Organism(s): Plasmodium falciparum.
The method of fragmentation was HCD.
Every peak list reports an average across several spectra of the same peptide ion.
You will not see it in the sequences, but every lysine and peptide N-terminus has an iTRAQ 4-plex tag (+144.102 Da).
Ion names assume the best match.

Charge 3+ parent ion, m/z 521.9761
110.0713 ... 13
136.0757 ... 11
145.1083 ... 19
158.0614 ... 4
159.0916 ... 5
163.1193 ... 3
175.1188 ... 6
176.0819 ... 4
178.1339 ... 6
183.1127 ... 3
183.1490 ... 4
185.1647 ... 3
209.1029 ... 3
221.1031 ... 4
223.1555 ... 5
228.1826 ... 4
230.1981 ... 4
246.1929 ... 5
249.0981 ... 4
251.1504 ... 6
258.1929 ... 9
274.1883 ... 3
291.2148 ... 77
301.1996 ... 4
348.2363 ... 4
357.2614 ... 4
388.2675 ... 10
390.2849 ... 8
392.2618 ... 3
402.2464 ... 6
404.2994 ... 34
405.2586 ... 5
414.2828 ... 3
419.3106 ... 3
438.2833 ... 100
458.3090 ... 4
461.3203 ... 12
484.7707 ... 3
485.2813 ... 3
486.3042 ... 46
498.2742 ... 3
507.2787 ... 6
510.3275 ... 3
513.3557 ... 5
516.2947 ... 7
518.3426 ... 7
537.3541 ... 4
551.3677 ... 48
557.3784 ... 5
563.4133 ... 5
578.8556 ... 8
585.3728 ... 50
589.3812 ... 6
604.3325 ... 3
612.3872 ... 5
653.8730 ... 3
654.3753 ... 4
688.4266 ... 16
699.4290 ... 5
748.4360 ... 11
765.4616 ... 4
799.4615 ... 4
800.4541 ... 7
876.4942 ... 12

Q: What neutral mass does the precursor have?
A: With 1.00728 as the proton mass, (m/z − 1.00728) × 3 = 1562.906 Da.

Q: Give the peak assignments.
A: 438.28 is y2+ | 291.21 is y1+ | 585.37 is b4+ | 551.37 is y3+ | 486.30 is b3+ | 145.11 is intact tag | 688.43 is y4+ | 110.07 is immonium H | 876.49 is b6+ | 748.44 is b5+ | 136.08 is immonium Y | 258.19 is b1+ | 507.28 is b7++ | 251.15 is HI internal | 223.16 is HI-CO internal | 557.38 is a4+ | 654.38 is y9++ isotope | 799.46 is y5-NH3+ | 458.31 is a3+ | 357.26 is b2+ | 230.20 is a1+ | 653.87 is y9++ | 274.19 is y1-NH3+ | 604.33 is y8++ | 498.27 is b7-H2O++

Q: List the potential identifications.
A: IVEVYQHIFK
Match confidence: 0.99
Other contenders: none

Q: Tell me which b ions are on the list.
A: b1, b2, b3, b4, b5, b6 and b7.

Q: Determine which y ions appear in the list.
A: y1, y2, y3, y4, y8 and y9.

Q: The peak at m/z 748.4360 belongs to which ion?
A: m/z 748.4360, ion b5+, the first 5 residues (IVEVY), charge 1+.